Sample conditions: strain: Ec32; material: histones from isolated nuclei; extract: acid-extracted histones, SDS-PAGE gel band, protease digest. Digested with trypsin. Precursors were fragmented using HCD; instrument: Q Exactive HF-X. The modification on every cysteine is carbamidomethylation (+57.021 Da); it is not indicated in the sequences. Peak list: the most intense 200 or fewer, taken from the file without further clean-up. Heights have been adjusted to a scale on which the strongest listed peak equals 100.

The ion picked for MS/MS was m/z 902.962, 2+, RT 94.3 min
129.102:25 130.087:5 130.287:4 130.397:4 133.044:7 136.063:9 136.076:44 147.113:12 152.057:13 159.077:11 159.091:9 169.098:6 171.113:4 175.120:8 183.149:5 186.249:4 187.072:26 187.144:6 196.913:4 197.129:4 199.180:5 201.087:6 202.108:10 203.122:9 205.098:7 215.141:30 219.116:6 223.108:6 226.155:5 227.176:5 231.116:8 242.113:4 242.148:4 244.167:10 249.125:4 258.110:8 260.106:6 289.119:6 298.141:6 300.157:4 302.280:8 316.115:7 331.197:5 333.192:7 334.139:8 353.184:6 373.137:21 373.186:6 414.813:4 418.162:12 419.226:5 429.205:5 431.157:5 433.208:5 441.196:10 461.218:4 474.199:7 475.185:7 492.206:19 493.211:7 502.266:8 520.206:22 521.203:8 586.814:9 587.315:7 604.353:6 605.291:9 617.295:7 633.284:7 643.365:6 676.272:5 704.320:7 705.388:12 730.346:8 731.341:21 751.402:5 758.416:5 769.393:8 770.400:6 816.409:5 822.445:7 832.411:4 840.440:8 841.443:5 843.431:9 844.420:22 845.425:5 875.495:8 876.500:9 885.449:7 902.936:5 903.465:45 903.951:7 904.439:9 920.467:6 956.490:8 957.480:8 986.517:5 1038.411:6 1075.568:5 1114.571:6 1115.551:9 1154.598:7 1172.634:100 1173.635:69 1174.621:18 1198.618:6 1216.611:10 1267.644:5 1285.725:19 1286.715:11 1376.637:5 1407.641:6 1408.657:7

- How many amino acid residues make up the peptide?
  Residues: 17.

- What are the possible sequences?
  DAEGFLPAEGITSLAWK
Confidence: 99%
Alternatives: none

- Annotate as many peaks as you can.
  129.102: y1-H2O+; 130.087: y1-NH3+; 147.113: y1+; 159.077: a2+; 159.091: Imm-W; 187.072: b2+; 258.110: int. AEG; 298.141: int. PAE; 300.157: int. EGI; 316.115: b3+; 333.192: y2+; 334.139: int. EGF; 373.137: b4+; 492.206: a5+; 493.211: a5+ M+1; 520.206: b5+; 586.814: y11++; 587.315: y11++ M+1; 604.353: y5+; 605.291: a6+; 633.284: b6+; 643.365: y12++; 705.388: y6+; 730.346: b7+; 875.495: y8+; 876.500: y8+ M+1; 986.517: y9-H2O+; 1075.568: y10+; 1154.598: y11-H2O+; 1172.634: y11+; 1173.635: y11+ M+1; 1285.725: y12+